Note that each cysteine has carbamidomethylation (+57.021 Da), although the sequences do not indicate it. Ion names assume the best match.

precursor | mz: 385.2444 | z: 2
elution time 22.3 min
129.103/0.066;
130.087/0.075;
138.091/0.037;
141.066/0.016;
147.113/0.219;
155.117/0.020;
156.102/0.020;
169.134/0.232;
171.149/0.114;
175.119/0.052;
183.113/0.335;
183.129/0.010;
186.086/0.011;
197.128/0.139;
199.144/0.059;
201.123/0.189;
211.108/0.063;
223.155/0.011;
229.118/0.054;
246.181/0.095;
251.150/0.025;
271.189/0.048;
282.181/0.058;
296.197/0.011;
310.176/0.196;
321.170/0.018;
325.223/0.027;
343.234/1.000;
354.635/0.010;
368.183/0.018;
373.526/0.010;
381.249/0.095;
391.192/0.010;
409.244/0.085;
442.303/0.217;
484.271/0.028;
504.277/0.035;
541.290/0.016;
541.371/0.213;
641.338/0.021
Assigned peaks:
- 147.11: y1
- 246.18: y2
- 343.23: y3
- 442.30: y4
- 541.37: y5
- 271.19: y5++
- 229.12: b2
- 129.10: y1-H2O
- 130.09: y1-NH3
- 325.22: y3-H2O
- 211.11: b2-H2O
- 310.18: b3-H2O
- 409.24: b4-H2O
- 201.12: a2
- 169.13: internal VP-CO
- 171.15: internal VV-CO
- 197.13: internal VP
- 199.14: internal VV
- 296.20: internal VVP
Candidate: EVVVPVK
ID confidence: firm
Modifications: none
Precursor mass error: -0.4 ppm
Matched intensity: 78%
Cleavages seen: 5 of 6
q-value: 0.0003
Observed mass: 768.474 Da
Order not fixed by the main ion series: E1-V2

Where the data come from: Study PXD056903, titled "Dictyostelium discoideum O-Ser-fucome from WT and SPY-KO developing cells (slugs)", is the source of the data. Sample source (organism): Dictyostelium discoideum. Experimental condition: strain: AX3; genotype: wild type; treatment: immunoprecipitation with anti-O-Ser-fucose antibody; extract: anti-FOS immunoprecipitate. The digestion used trypsin. The fragmentation method was HCD, and the measurements were made on Q Exactive Plus.